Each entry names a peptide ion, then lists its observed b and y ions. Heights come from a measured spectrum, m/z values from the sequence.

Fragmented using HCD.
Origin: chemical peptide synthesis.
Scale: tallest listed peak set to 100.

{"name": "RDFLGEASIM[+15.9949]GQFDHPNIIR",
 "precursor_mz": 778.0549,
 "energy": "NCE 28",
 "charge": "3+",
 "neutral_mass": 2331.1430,
 "mz_values": [175.119, 375.224, 598.812, 612.383, 672.330, 718.352, 749.442, 772.388, 789.389, 860.891, 864.469, 876.421, 989.505, 1011.537, 1196.617],
 "intensity_values": [25, 25, 12, 100, 12, 12, 38, 75, 25, 25, 25, 25, 38, 25, 25],
 "annotation": ["y1", "y6^2", "y10^2", "y5", "y11^2", "b6", "y6", "y13^2", "b7", "b15^2", "y7", "b8", "b9", "y8", "y10"]}

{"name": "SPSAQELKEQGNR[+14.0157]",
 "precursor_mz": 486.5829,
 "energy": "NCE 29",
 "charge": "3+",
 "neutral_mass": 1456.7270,
 "mz_values": [185.092, 189.135, 272.124, 303.178, 360.199, 373.201, 429.743, 471.220, 488.258, 494.265, 549.775, 558.294, 593.812, 600.262, 617.300, 637.328, 685.855, 745.395, 858.479, 987.522],
 "intensity_values": [18, 2, 3, 1, 8, 5, 9, 2, 11, 10, 19, 14, 29, 3, 21, 100, 11, 11, 5, 4],
 "annotation": ["b2", "y1", "b3", "y2", "y3", "y6^2", "y7^2", "b5", "y4", "y8^2", "b10^2", "y9^2", "y10^2", "b6", "y5", "y11^2", "y12^2", "y6", "y7", "y8"]}

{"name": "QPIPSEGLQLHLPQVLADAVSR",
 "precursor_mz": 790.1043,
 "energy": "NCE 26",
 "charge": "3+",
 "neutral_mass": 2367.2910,
 "mz_values": [175.119, 226.119, 262.151, 339.203, 361.219, 432.257, 528.296, 547.283, 584.838, 600.822, 618.321, 653.367, 657.364, 709.909, 731.405, 773.939, 830.473, 858.991, 923.513, 958.532, 967.029, 1015.555, 1055.584, 1072.097, 1168.668, 1305.727],
 "intensity_values": [1, 6, 1, 26, 1, 10, 36, 6, 7, 16, 16, 9, 12, 6, 16, 10, 14, 35, 17, 6, 13, 100, 85, 10, 9, 4],
 "annotation": ["y1", "b2", "y2", "b3", "y3", "y4", "y10^2", "y5", "y11^2", "b11^2", "y6", "y12^2", "b12^2", "y13^2", "y7", "y14^2", "y8", "y16^2", "y17^2", "y9", "y18^2", "y19^2", "y10", "y20^2", "y11", "y12"]}